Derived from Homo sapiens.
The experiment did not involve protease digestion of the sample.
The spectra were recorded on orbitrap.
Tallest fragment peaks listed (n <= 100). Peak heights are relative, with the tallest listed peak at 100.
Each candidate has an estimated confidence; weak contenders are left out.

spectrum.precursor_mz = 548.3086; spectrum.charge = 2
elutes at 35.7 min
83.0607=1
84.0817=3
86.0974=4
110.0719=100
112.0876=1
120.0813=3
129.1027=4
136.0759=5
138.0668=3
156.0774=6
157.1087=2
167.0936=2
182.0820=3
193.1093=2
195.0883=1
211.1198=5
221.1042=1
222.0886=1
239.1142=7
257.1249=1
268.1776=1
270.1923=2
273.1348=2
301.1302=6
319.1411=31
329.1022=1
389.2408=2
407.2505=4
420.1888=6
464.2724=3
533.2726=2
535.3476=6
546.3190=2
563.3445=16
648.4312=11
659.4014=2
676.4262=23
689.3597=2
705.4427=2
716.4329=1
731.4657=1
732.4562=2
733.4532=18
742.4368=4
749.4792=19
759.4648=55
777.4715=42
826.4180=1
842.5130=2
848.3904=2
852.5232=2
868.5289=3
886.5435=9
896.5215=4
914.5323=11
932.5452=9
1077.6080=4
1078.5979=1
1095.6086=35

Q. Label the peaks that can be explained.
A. 182.08 (y1); 319.14 (y2); 420.19 (y3); 533.27 (y4); 689.36 (y6); 826.42 (y7); 270.19 (b2); 407.25 (b3); 464.27 (b4); 563.34 (b5); 676.43 (b6); 777.47 (b7); 389.24 (b7 2+); 914.53 (b8); 301.13 (y2-H2O); 546.32 (b5-NH3); 659.40 (b6-NH3); 759.46 (b7-H2O); 896.52 (b8-H2O); 535.35 (a5); 648.43 (a6); 749.48 (a7); 886.54 (a8); 1095.61 (precursor); 167.09 (int(HG-CO)); 195.09 (int(HG)); 211.12 (int(TH-CO)); 221.10 (int(TH-H2O)); 239.11 (int(TH)); 86.10 (Imm-L/I); 110.07 (Imm-H); 112.09 (Imm-R-NH3); 136.08 (Imm-Y)

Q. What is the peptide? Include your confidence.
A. RIHGVLTHY
Certainty: very strong

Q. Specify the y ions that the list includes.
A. y1, y2, y3, y4, y6 and y7.

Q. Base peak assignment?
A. m/z 110.0719 is labelled Imm-H, which refers to the immonium ion of histidine.